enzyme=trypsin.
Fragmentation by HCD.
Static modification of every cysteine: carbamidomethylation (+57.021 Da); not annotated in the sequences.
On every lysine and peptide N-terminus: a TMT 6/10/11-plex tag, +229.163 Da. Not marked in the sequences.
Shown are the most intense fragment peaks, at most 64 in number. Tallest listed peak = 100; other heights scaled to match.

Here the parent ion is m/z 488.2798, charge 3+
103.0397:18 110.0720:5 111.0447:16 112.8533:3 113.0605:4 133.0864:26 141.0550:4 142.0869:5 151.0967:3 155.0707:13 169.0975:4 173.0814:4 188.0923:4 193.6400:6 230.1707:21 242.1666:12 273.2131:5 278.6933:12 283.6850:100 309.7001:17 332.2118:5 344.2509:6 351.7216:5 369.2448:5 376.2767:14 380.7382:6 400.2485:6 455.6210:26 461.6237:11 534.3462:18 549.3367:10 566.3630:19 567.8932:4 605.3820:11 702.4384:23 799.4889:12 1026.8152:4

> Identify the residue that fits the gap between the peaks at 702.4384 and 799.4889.
Observed 97.0505, residue mass 97.0528, matched to proline (P).

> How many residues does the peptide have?
9 amino acid residues.

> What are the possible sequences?
RPT(ph)PPASAK (prob. 99%)

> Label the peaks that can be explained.
b3-H3PO4²⁺ (283.69); prec-H3PO4³⁺ (455.62); y5 (702.44); intact tag (230.17); b3-H3PO4 (566.36); y3 (534.35); y1 (376.28); y6 (799.49); b2²⁺ (242.17); y4 (605.38); b5-H3PO4²⁺ (380.74); b1²⁺ (193.64); y6²⁺ (400.25); y5²⁺ (351.72); b4-H3PO4²⁺ (332.21); int. PA (169.10)

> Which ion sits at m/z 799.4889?
m/z 799.4889 is due to y6, that is, the last 6 residues (PPASAK), charge 1+.